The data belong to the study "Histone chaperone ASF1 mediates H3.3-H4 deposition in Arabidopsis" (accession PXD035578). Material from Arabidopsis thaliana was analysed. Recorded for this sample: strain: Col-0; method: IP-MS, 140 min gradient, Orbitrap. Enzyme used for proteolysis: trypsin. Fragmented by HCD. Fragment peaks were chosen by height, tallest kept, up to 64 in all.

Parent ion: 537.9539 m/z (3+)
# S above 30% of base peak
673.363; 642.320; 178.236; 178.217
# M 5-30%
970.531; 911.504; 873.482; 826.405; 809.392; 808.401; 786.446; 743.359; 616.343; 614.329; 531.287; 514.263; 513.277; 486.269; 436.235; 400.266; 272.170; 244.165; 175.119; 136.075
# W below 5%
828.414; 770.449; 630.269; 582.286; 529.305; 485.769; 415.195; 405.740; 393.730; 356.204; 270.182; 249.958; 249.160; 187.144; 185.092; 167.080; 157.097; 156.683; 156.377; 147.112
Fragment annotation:
175.12 → y1 +R
272.17 → y2 +P
400.27 → y3 +K
529.31 → y4 +E
616.34 → y5 +S
673.36 → y6 +G
786.45 → y7 +L
393.73 → y7^2+
873.48 → y8 +S
970.53 → y9 +P
485.77 → y9^2+
415.20 → b3 +ERE
514.26 → b4 +V
642.32 → b5 +Q
826.41 → b7 +PS
808.40 → b7-H2O
486.27 → a4
614.33 → a5
157.10 → internal PS-CO
167.08 → internal PS-H2O
185.09 → internal PS
513.28 → internal REVQ
Sequences that fit:
1) EREVQPSLGSEKPR - very high
Modifications: none | Theoretical neutral mass: 1610.8376 Da | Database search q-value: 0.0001 | Measured neutral mass: 1610.840 Da